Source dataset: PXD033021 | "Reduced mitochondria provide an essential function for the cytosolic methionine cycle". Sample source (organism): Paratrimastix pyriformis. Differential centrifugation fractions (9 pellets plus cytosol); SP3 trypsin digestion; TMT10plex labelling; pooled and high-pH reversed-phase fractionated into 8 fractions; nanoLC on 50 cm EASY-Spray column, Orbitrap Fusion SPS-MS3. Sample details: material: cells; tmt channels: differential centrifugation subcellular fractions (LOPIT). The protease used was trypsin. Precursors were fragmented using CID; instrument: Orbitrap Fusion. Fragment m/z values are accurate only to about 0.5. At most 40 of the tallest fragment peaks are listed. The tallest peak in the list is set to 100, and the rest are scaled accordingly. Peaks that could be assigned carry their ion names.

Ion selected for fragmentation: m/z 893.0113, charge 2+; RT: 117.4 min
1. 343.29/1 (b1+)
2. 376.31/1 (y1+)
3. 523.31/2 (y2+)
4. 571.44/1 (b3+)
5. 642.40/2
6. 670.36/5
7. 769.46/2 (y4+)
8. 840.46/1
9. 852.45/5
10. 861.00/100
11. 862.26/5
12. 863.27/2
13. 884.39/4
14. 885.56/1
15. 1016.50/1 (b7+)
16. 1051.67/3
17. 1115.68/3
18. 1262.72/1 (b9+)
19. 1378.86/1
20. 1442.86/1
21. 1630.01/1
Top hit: [TMT6plex]-INNVM[Oxidation]QAVFFK[TMT6plex]
Confidence: fairly high
Competing matches: n/a
Modified residues: a TMT 6/10/11-plex tag on the N-terminus, oxidation on M5 and a TMT 6/10/11-plex tag on K11
Formula: C77[13C]8H135N17[15N]2O20S
Error: +1.1 ppm
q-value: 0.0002
Residues whose order the peaks leave open: V4-A7, V8-F9